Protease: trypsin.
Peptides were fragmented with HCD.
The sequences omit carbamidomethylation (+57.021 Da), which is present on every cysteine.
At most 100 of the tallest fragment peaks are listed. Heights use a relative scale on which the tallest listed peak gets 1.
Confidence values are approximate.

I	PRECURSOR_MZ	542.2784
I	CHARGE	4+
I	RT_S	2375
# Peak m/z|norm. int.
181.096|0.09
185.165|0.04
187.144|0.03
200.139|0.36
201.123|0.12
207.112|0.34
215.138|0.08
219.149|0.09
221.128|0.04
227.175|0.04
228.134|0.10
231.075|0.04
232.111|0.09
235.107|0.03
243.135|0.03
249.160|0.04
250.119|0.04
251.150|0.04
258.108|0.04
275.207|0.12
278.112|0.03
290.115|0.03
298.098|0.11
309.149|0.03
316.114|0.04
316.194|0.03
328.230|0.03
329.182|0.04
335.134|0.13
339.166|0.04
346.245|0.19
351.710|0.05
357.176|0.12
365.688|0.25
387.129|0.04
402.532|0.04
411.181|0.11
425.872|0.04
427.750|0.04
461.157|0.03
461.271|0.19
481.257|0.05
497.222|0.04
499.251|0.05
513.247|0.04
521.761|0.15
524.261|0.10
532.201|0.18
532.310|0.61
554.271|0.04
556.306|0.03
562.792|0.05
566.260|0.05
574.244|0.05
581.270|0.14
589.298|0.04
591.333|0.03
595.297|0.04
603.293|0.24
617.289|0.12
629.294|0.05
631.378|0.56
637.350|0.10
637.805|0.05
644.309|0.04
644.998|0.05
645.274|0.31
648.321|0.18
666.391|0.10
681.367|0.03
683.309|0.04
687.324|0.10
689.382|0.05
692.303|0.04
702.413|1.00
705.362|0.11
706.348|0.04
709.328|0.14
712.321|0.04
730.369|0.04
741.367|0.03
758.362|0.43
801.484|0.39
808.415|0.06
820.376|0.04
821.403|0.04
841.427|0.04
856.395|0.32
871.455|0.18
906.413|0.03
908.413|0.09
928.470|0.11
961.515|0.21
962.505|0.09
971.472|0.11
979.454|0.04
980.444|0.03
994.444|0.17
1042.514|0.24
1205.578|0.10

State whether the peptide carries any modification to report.
No, there is none to report.

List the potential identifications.
AYCHILLGNYCVAVADAKK
Confidence: 99%
Close rivals: none

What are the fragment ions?
200.14 [int. AK], 207.11 [a2], 227.18 [int. IL], 235.11 [b2], 250.12 [int. NY-CO], 251.15 [int. HI], 258.11 [int. ADA], 275.21 [y2], 278.11 [int. NY], 298.10 [int. CH], 316.19 [y6++], 335.13 [int. GNY], 346.25 [y3], 351.71 [y7++], 357.18 [int. AVAD], 411.18 [int. CHI], 461.16 [int. YCH], 461.27 [y4], 481.26 [y9++], 513.25 [b9-NH3++], 521.76 [b9++], 532.20 [b4], 532.31 [y5], 554.27 [y10-NH3++], 562.79 [y10++], 574.24 [int. YCHI], 603.29 [b10++], 617.29 [a5], 631.38 [y6], 645.27 [b5], 648.32 [y12++], 683.31 [b11++], 702.41 [y7], 730.37 [a6], 758.36 [b6], 801.48 [y8], 871.46 [b7], 928.47 [b8], 961.52 [y9], 1042.51 [b9], 1205.58 [b10]

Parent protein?
Protein SGT1 homolog (SUGT1, Q9Y2Z0), residues 52 to 70.

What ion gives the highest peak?
The m/z 702.413 peak is y7, meaning the last 7 residues (AVADAKK), charge 1+.

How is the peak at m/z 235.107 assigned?
Peak at m/z 235.107, assigned b2: the first 2 residues (AY), charge 1+.

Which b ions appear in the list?
b2, b4, b5, b6, b7, b8, b9, b10 and b11.